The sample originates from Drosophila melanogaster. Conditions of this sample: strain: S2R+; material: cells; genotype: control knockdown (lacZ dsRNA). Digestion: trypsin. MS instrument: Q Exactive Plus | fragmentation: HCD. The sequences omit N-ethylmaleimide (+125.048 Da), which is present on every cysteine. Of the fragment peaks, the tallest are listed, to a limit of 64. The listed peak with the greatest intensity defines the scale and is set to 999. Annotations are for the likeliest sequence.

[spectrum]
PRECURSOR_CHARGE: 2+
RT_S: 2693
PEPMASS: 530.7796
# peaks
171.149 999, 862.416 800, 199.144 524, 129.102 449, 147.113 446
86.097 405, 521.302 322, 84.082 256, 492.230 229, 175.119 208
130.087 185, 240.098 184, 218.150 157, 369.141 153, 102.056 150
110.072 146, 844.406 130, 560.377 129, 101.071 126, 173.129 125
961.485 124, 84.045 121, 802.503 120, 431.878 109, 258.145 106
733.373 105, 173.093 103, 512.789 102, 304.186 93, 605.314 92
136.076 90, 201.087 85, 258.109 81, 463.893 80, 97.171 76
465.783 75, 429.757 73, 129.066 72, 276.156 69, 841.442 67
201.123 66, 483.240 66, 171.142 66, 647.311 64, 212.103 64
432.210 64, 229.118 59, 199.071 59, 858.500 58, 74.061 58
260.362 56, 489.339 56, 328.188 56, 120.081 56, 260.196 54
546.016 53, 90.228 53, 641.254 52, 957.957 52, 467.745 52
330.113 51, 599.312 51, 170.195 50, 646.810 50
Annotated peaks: 147.11 y1 | 276.16 y2 | 492.23 y4 | 605.31 y5 | 733.37 y6 | 862.42 y7 | 961.49 y8 | 199.14 b2 | 328.19 b3 | 129.10 y1-H2O | 130.09 y1-NH3 | 258.15 y2-H2O | 844.41 y7-H2O | 171.15 a2 | 173.13 internal-IS-CO | 201.12 internal-IS | 229.12 internal-VE | 240.10 internal-EQ-H2O | 258.11 internal-EQ | 84.05 imm E-H2O | 84.08 imm K-NH3 | 86.10 imm L/I | 101.07 imm Q | 102.06 imm E
Top candidate: VVEQISEEK
Certainty: very high, 99%
Calculated monoisotopic mass: 1059.5448 Da
Precursor error: -0.1 ppm
Bond coverage: 7 of 8
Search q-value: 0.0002
Neutral mass: 1059.545 Da